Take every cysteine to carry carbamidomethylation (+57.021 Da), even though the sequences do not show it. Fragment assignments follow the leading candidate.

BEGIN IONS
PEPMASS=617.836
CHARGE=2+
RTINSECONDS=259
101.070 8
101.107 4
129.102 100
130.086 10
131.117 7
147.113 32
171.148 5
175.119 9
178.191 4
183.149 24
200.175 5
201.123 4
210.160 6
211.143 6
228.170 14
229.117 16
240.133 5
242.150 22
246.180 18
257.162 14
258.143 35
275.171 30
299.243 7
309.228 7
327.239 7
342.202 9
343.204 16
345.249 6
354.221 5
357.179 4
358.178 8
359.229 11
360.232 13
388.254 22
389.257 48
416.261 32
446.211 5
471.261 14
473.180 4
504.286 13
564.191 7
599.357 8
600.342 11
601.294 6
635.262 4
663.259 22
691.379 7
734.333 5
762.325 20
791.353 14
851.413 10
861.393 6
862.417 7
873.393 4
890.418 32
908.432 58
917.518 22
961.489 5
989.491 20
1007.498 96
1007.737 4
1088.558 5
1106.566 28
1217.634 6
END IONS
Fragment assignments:
- a1, 101.107
- y1-H2O, 129.102
- y1-NH3, 130.086
- y1, 147.113
- a2, 200.175
- b2-H2O, 210.160
- b2-NH3, 211.143
- b2, 228.170
- y2, 246.180
- a3, 299.243
- b3-H2O, 309.228
- b3, 327.239
- y3, 345.249
- y8-NH3²⁺, 446.211
- y6, 691.379
- b7, 791.353
- y7, 851.413
- b8-NH3, 873.393
- b8, 890.418
- y8, 908.432
- a9, 961.489
- b9, 989.491
- y9, 1007.498
- b10, 1088.558
- y10, 1106.566
Likeliest peptide: KVVGCSCVVVK (confidence 99%)
Modified residues: only the fixed ones; Elemental formula: C52H95N15O15S2; Calculated mass: 1233.6573 Da; Matched intensity: 50%; Backbone bonds with an ion: 9 of 10; Neutral mass: 1233.657 Da

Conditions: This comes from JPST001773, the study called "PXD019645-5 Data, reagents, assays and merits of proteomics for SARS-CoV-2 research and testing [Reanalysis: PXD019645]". For digestion, trypsin was used. The instrument used was Orbitrap Fusion Lumos.